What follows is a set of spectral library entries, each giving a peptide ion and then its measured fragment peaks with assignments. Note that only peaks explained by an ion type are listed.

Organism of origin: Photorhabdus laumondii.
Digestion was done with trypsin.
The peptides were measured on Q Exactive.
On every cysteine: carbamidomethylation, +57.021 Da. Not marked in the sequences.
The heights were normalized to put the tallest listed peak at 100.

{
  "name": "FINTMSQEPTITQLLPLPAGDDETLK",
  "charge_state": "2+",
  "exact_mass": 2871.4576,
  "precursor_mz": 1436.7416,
  "peaks": [
  {"mz": 216.098, "intensity": 3, "assignment": "int(NT)"},
  {"mz": 375.203, "intensity": 3, "assignment": "b3"},
  {"mz": 458.239, "intensity": 5, "assignment": "b4-H2O"},
  {"mz": 476.249, "intensity": 6, "assignment": "b4"},
  {"mz": 490.288, "intensity": 3, "assignment": "y4"},
  {"mz": 589.280, "intensity": 4, "assignment": "b5-H2O"},
  {"mz": 605.314, "intensity": 5, "assignment": "y5"},
  {"mz": 607.292, "intensity": 4, "assignment": "b5"},
  {"mz": 654.384, "intensity": 5, "assignment": "int(PTITQL)"},
  {"mz": 777.362, "intensity": 10, "assignment": "y7"},
  {"mz": 804.372, "intensity": 3, "assignment": "b7-H2O"},
  {"mz": 822.387, "intensity": 3, "assignment": "b7"},
  {"mz": 927.442, "intensity": 4, "assignment": "y9-H2O"},
  {"mz": 933.414, "intensity": 6, "assignment": "b8-H2O"},
  {"mz": 934.403, "intensity": 10, "assignment": "b8-NH3"},
  {"mz": 945.453, "intensity": 66, "assignment": "y9"},
  {"mz": 951.425, "intensity": 14, "assignment": "b8"},
  {"mz": 1058.540, "intensity": 5, "assignment": "y10"},
  {"mz": 1137.582, "intensity": 4, "assignment": "y11-H2O"},
  {"mz": 1155.591, "intensity": 100, "assignment": "y11"},
  {"mz": 1244.603, "intensity": 3, "assignment": "b11-H2O"},
  {"mz": 1262.614, "intensity": 4, "assignment": "b11"},
  {"mz": 1268.676, "intensity": 25, "assignment": "y12"},
  {"mz": 1381.761, "intensity": 8, "assignment": "y13"},
  {"mz": 1492.783, "intensity": 4, "assignment": "y14-NH3"},
  {"mz": 1509.809, "intensity": 3, "assignment": "y14"},
  {"mz": 1604.805, "intensity": 4, "assignment": "b14"},
  {"mz": 1610.869, "intensity": 17, "assignment": "y15"},
  {"mz": 1700.876, "intensity": 3, "assignment": "b15-NH3"},
  {"mz": 1717.881, "intensity": 3, "assignment": "b15"},
  {"mz": 1723.945, "intensity": 3, "assignment": "y16"},
  {"mz": 1905.036, "intensity": 3, "assignment": "y18-NH3"},
  {"mz": 1922.058, "intensity": 34, "assignment": "y18"},
  {"mz": 2051.108, "intensity": 6, "assignment": "y19"},
  {"mz": 2266.190, "intensity": 5, "assignment": "y21"}
]
}
ID confidence: confident